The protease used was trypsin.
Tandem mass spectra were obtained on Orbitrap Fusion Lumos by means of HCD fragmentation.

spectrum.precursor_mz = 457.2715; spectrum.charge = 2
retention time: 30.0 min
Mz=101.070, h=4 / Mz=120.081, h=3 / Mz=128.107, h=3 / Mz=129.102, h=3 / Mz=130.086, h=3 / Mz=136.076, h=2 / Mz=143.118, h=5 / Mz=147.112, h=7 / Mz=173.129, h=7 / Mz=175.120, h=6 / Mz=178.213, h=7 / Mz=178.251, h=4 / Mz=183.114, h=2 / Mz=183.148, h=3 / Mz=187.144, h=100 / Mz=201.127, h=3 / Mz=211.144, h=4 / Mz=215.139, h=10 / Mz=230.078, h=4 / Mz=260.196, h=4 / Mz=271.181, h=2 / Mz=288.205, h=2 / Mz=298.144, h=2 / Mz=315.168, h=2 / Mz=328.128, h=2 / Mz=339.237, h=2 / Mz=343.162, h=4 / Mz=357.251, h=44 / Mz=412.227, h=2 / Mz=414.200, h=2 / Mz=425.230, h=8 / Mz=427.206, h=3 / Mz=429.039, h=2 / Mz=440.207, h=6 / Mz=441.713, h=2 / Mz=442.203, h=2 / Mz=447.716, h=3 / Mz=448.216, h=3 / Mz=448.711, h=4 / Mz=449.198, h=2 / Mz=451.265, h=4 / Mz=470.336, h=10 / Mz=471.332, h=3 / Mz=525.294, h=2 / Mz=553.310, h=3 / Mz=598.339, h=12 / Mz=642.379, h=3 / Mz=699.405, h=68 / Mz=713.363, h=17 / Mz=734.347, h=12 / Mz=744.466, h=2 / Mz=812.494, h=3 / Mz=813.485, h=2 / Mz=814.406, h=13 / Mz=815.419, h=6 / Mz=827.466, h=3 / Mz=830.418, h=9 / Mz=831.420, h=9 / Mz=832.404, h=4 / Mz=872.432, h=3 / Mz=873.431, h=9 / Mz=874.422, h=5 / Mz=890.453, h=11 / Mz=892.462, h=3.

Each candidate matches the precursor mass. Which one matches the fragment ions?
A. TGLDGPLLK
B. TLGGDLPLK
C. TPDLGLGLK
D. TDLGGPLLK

B, namely TLGGDLPLK. Compare the matched b and y ions: 5 for A, 8 for B, 3 for C and 4 for D.

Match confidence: almost certain
What each peak is:
ion	m/z
y1	147.11
y2	260.20
y3	357.25
y4	470.34
y6	642.38
y7	699.41
y8	812.49
b2	215.14
y1-H2O	129.10
y1-NH3	130.09
a2	187.14
internal LP-CO	183.15
internal LP	211.14
internal GGD	230.08
internal LGGD	343.16